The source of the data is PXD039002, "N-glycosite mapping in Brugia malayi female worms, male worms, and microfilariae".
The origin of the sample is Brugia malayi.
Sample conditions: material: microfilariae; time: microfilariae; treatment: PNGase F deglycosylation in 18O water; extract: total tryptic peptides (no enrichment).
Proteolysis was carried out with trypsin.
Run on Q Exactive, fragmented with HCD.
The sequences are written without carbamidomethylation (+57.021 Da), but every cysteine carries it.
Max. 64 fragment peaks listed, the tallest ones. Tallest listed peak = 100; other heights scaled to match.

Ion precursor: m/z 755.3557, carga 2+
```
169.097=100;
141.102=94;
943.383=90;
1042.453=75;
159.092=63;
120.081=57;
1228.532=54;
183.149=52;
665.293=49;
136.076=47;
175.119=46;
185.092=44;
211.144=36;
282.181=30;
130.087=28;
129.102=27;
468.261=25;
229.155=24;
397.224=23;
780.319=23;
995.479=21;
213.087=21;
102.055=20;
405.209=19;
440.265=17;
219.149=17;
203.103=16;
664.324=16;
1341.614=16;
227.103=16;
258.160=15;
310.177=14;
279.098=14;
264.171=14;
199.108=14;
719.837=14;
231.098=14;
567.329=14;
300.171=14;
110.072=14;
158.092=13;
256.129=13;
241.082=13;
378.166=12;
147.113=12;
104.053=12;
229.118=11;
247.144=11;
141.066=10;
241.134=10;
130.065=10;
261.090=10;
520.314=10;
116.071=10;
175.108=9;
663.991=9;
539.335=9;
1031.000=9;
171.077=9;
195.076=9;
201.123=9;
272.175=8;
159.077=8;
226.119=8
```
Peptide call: APLWVYDMETER 99%
Mass error: -0.1 ppm
Bond coverage: 9 of 11
Measured neutral mass: 1508.697 Da
Order not fixed by the main ion series: M8-E9, T10-E11
Labelled peaks: 175.119 y1 +R, 405.209 y3 +TE, 665.293 y5 +ME, 780.319 y6 +D, 943.383 y7 +Y, 1042.453 y8 +V, 1228.532 y9 +W, 1341.614 y10 +L, 719.837 y11^2 +P, 169.097 b2 +AP, 282.181 b3 +L, 468.261 b4 +W, 567.329 b5 +V, 158.092 y1-NH3, 264.171 b3-H2O, 141.102 a2, 440.265 a4, 539.335 a5, 183.149 PL-CO internal, 203.103 ET-CO internal, 211.144 PL internal, 213.087 ET-H2O internal, 231.098 ET internal, 261.090 ME internal, 272.175 LW-CO internal, 279.098 YD internal, 300.171 LW internal, 378.166 VYD internal, 397.224 PLW internal, 102.055 E immonium, 104.053 M immonium, 136.076 Y immonium, 159.092 W immonium